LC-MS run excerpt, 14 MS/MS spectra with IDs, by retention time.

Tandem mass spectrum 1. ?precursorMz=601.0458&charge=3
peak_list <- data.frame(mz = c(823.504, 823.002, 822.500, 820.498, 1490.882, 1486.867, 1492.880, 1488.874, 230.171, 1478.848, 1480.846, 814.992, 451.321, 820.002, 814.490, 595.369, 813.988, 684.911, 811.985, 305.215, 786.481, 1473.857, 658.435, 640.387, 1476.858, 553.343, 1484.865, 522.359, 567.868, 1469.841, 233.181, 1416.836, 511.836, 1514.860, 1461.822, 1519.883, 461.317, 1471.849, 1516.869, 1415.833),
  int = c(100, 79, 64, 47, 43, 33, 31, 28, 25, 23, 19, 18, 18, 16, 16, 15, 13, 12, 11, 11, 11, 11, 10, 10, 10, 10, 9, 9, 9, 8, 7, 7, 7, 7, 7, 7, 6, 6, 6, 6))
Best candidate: [+304.2071]-RK[+304.2071]EQEAK[+304.2071] 90%
Ions assigned:
ion	m/z
tag ion	305.215
y1	451.321
b1	461.317
b3++	511.836
y2	522.359
precursor-NH3+++	595.369
b5++	640.387

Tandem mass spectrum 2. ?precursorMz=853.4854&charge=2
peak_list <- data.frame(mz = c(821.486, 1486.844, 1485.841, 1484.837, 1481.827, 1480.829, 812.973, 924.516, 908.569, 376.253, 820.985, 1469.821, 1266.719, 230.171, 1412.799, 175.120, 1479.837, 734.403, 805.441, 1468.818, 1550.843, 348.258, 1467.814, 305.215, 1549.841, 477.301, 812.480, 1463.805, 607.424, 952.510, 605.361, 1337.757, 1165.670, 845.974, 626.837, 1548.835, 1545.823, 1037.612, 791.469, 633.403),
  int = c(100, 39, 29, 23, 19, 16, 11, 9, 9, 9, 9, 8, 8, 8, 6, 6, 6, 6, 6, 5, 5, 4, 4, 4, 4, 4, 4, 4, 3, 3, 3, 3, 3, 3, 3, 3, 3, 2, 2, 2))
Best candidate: [+304.2071]-ATQEAFM[+15.9949]K[+304.2071]R 90%
Ions assigned:
ion	m/z
y1	175.120
tag ion	305.215
a1	348.258
b1	376.253
b2	477.301
b3	605.361
y2	607.424
b4	734.403
b5	805.441
precursor-CH4SO++	821.486
y5-CH4SO	908.569
a6	924.516
b6	952.510
y6-CH4SO	1037.612
y7-CH4SO	1165.670
y8-CH4SO	1266.719

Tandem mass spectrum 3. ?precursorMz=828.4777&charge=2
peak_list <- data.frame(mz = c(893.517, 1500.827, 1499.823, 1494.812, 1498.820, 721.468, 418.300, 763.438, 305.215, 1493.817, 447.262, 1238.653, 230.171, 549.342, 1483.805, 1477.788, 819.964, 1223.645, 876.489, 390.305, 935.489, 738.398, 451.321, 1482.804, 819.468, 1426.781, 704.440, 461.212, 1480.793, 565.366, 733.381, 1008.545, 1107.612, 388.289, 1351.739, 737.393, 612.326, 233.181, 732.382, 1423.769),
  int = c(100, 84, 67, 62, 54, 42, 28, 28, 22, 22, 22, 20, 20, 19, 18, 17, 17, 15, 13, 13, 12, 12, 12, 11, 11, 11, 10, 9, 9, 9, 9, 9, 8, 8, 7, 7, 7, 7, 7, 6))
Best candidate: [+304.2071]-LMVDGDRNK[+304.2071] 99%
Ions assigned:
ion	m/z
tag ion	305.215
a1	390.305
b1	418.300
y5++	447.262
y1	451.321
b2	549.342
y2	565.366
y3-NH3	704.440
y3	721.468
b4	763.438
precursor-H2O++	819.468
precursor-NH3++	819.964
y5-NH3	876.489
y5	893.517
b6	935.489
y6	1008.545
y7	1107.612
y8	1238.653

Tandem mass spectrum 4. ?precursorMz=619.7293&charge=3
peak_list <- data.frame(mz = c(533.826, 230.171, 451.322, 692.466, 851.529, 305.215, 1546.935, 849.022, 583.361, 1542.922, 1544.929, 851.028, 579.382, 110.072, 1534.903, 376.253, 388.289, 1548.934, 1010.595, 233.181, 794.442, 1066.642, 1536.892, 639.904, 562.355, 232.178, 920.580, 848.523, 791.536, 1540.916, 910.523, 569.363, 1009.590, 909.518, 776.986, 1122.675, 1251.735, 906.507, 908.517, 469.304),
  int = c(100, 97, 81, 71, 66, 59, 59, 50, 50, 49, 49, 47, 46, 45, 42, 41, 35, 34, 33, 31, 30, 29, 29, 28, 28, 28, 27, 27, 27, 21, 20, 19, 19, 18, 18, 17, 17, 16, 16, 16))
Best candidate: [+304.2071]-AK[+304.2071]EEVLQK[+304.2071] 99%
Ions assigned:
ion	m/z
tag ion	305.215
b1	376.253
y1	451.322
b3++	469.304
b4++	533.826
y2-NH3	562.355
y2	579.382
b5++	583.361
b6++	639.904
y3	692.466
y4	791.536
y5	920.580
b4	1066.642

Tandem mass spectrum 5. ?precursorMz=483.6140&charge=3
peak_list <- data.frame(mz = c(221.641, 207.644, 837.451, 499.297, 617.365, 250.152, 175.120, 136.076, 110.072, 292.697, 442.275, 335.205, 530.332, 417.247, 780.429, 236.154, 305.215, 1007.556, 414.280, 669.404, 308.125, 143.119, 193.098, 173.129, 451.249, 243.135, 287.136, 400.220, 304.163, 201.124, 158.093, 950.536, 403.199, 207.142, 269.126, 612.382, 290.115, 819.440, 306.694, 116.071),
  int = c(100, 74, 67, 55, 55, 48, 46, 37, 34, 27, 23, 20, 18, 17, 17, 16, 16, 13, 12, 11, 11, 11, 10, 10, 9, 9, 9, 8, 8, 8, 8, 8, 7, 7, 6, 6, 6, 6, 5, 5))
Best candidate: [+304.2071]-HGLGYSLLER 99%
Ions assigned:
ion	m/z
imm H	110.072
imm Y	136.076
y1-NH3	158.093
int. SL-CO	173.129
y1	175.120
int. SL	201.124
b1++	221.641
int. LE	243.135
b2++	250.152
y2-NH3	287.136
int. GYS-H2O	290.115
y2	304.163
tag ion	305.215
b3++	306.694
int. GYS	308.125
b4++	335.205
y3-NH3	400.220
a1	414.280
y3	417.247
b1	442.275
b6-H2O++	451.249
b2	499.297
y4	530.332
b3	612.382
y5	617.365
b4	669.404
y6	780.429
y7-H2O	819.440
y7	837.451
y8	950.536
y9	1007.556

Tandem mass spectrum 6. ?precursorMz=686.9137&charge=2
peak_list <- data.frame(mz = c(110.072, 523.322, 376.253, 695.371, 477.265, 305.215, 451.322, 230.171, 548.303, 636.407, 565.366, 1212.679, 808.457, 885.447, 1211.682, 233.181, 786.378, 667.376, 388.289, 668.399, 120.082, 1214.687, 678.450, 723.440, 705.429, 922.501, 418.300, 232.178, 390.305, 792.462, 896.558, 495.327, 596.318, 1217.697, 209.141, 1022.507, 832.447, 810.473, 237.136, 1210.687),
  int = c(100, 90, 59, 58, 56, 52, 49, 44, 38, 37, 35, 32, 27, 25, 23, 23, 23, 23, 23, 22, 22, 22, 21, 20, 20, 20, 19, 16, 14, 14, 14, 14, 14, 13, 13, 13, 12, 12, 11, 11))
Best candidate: [+304.2071]-GDAFLNK[+304.2071] 99%
Ions assigned:
ion	m/z
imm F	120.082
tag ion	305.215
y1	451.322
b2	477.265
b3	548.303
y2	565.366
a4	667.376
y3	678.450
b4	695.371
b5	808.457
y5	896.558
b6	922.501

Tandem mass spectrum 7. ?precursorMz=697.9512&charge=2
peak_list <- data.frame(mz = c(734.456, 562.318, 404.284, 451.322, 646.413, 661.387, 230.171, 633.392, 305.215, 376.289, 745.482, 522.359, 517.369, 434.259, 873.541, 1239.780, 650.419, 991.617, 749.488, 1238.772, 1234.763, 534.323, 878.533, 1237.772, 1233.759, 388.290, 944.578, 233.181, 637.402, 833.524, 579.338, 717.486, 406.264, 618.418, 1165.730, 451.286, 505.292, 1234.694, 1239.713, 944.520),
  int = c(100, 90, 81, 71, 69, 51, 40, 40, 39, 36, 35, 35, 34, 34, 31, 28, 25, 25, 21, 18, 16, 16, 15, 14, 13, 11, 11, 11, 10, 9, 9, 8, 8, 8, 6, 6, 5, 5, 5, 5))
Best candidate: [+304.2071]-VIEVQAK[+304.2071] 99%
Ions assigned:
ion	m/z
tag ion	305.215
a1	376.289
b1	404.284
y1	451.322
b2	517.369
y2	522.359
a3	618.418
y3-NH3	633.392
b3	646.413
y3	650.419
a4	717.486
b4	745.482
y4	749.488
b5	873.541
y5	878.533
b6	944.578
y6	991.617

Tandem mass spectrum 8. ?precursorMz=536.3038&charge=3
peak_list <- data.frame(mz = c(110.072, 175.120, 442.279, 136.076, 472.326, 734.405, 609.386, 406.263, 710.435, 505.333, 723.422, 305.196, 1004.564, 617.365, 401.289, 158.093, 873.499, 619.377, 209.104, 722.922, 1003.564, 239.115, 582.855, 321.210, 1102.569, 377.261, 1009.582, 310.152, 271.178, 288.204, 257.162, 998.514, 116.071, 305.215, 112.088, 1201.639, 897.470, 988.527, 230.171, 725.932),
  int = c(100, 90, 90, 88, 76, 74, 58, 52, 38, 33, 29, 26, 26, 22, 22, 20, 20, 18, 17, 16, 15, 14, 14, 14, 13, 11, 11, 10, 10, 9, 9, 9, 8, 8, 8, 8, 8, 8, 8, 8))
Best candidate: [+304.2071]-TVNDYTHALLR 99%
Ions assigned:
ion	m/z
imm H	110.072
imm R-NH3	112.088
imm Y	136.076
y1-NH3	158.093
y1	175.120
int. HA	209.104
int. TH	239.115
y2-NH3	271.178
y2	288.204
y5++	305.196
tag ion	305.215
int. THA	310.152
y3	401.289
b1	406.263
y4	472.326
b2	505.333
y5	609.386
b3	619.377
y6	710.435
b4	734.405
y7	873.499
b5	897.470
y8	988.527
b6	998.514
y9	1102.569
y10	1201.639

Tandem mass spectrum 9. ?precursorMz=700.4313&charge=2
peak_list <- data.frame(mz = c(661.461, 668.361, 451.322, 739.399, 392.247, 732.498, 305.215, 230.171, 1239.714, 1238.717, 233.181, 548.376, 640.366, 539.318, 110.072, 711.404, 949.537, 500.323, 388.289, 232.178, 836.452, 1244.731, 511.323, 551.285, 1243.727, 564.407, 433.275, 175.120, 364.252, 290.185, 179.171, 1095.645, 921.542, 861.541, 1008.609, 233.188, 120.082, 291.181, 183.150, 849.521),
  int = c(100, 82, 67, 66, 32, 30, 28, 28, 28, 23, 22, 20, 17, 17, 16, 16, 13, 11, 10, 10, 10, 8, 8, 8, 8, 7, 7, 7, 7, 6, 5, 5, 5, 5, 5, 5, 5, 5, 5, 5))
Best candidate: [+304.2071]-SFEAPIK[+304.2071] 99%
Ions assigned:
ion	m/z
imm F	120.082
tag ion	305.215
a1	364.252
b1	392.247
y1	451.322
a2	511.323
b2	539.318
y2	564.407
a3	640.366
y3	661.461
b3	668.361
a4	711.404
y4	732.498
b4	739.399
b5	836.452
y5	861.541
a6	921.542
b6	949.537
y6	1008.609

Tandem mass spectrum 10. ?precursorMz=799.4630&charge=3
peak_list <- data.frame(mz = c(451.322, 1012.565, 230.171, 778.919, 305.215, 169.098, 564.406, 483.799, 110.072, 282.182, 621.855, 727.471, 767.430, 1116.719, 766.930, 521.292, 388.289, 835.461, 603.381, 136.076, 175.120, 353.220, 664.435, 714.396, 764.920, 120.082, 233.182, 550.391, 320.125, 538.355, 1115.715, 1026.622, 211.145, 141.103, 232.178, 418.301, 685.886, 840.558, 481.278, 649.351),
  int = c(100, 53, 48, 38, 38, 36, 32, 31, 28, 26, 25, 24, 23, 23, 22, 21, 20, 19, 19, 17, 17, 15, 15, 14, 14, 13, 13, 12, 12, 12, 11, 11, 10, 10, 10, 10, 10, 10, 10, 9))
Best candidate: [+304.2071]-K[+304.2071]NDFEQGELYLK[+304.2071] 99%
Ions assigned:
ion	m/z
imm F	120.082
imm Y	136.076
tag ion	305.215
y1	451.322
b3++	483.799
y2	564.406
b5++	621.855
b6++	685.886
b7++	714.396
y3	727.471
b8++	778.919
b9++	835.461
y4	840.558
y6	1026.622

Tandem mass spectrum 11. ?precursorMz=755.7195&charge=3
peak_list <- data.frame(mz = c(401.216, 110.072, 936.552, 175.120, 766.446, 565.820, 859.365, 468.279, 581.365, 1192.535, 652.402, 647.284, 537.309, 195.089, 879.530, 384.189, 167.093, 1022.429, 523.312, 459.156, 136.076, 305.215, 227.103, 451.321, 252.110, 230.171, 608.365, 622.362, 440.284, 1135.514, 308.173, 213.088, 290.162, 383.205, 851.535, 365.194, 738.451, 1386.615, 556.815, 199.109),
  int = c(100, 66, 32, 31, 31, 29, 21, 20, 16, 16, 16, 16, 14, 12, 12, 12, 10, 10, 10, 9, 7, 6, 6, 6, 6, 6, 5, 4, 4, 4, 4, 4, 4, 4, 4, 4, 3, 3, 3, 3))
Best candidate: [+304.2071]-YIANLGHGLYPDMDPER 99%
Ions assigned:
ion	m/z
imm H	110.072
imm Y	136.076
int. GH-CO	167.093
y1	175.120
int. GH	195.089
int. PE-CO	199.109
int. PD	213.088
int. PE	227.103
int. GHG	252.110
tag ion	305.215
int. LGH	308.173
int. LGHG	365.194
y3-H2O	383.205
y3-NH3	384.189
y3	401.216
a1	440.284
int. PDMD	459.156
b1	468.279
b7++	537.309
b8-H2O++	556.815
b8++	565.820
b2	581.365
b9++	622.362
y5	647.284
b3	652.402
a4	738.451
b4	766.446
a5	851.535
y7	859.365
b5	879.530
b6	936.552
y8	1022.429
y9	1135.514
y10	1192.535
y12	1386.615

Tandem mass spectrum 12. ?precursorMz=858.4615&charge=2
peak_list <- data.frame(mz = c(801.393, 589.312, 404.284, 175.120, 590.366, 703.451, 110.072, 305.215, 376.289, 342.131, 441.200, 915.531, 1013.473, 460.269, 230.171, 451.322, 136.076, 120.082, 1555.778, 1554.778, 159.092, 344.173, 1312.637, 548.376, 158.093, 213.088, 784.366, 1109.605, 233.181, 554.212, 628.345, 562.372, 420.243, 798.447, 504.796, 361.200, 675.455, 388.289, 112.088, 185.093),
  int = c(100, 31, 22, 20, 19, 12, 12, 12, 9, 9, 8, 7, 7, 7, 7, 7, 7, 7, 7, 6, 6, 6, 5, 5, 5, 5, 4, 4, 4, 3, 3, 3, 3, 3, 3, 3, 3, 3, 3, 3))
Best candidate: [+304.2071]-VWIPDPDEVWR 99%
Ions assigned:
ion	m/z
imm R-NH3	112.088
y1-NH3	158.093
imm W	159.092
y1	175.120
int. PD-CO	185.093
int. PD	213.088
tag ion	305.215
int. PDE	342.131
y2-NH3	344.173
y2	361.200
a1	376.289
b1	404.284
int. PDEV	441.200
y3	460.269
int. PDPDE	554.212
a2	562.372
y4	589.312
b2	590.366
a3	675.455
b3	703.451
y6-NH3	784.366
y6	801.393
b5	915.531
y8	1013.473
b7-H2O	1109.605
y10	1312.637

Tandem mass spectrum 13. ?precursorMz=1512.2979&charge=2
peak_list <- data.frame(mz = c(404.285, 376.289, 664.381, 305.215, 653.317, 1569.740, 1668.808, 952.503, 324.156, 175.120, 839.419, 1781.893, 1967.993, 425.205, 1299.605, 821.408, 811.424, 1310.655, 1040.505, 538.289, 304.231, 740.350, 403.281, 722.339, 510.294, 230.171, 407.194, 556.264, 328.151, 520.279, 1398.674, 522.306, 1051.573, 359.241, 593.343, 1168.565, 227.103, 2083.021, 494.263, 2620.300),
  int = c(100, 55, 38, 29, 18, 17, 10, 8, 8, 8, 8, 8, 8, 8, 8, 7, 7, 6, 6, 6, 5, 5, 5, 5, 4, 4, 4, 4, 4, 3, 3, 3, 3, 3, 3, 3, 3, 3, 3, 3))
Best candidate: [+304.2071]-VPPETIDSVIVGNVMQSSSDAAYLAR 99%
Ions assigned:
ion	m/z
y1	175.120
int. PE	227.103
tag ion	305.215
int. PPE	324.156
int. PET	328.151
y3	359.241
a1	376.289
b1	404.285
int. PPET	425.205
y4	522.306
int. PPETI	538.289
int. PETID	556.264
y5	593.343
int. PPETID	653.317
y6	664.381
y10	1040.505
y11	1168.565
y12	1299.605
y25++	1310.655
y13	1398.674
y15	1569.740
y16	1668.808
y17	1781.893
y19	1967.993
y20	2083.021
y25	2620.300

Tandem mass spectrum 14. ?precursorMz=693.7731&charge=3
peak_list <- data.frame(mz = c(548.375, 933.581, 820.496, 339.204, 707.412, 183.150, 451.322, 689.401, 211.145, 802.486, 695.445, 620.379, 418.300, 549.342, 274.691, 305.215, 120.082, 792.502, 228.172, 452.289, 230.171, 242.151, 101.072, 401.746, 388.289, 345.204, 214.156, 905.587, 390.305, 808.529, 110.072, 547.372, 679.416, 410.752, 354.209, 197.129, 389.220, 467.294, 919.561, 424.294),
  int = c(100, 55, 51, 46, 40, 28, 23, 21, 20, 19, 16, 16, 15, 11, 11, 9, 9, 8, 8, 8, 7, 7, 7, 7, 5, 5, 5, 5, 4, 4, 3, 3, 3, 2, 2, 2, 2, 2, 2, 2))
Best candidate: [+304.2071]-LMASLLPIQLFPK[+304.2071] 99%
Ions assigned:
ion	m/z
imm Q	101.072
imm F	120.082
int. LP-CO	183.150
int. LP	211.145
int. IQ-CO	214.156
int. IQ	242.151
y2++	274.691
tag ion	305.215
int. PIQ	339.204
int. QLF	389.220
a1	390.305
b1	418.300
y1	451.322
int. LPIQ	452.289
y2	548.375
b2	549.342
b3	620.379
a4	679.416
b4-H2O	689.401
y3	695.445
b4	707.412
a5	792.502
b5-H2O	802.486
y4	808.529
b5	820.496
a6	905.587
y5-NH3	919.561
b6	933.581

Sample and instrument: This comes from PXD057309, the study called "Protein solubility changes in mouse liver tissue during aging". The sample comes from Mus musculus. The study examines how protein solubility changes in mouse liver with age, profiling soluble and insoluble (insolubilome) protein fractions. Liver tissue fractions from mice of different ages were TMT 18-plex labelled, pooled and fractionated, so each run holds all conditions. Liver fractions run on short gels, in-gel trypsin digestion, TMT 18-plex labelling, pooled, basic pH reverse-phase offline fractionation, nano C18 acidic LC-MS/MS (90 min) in data-dependent HCD mode. The sample: run type: fraction series; material: liver; fraction: 48. Enzyme used for proteolysis: trypsin. For these measurements the instrument was Orbitrap Exploris 480 and fragmentation was done by HCD.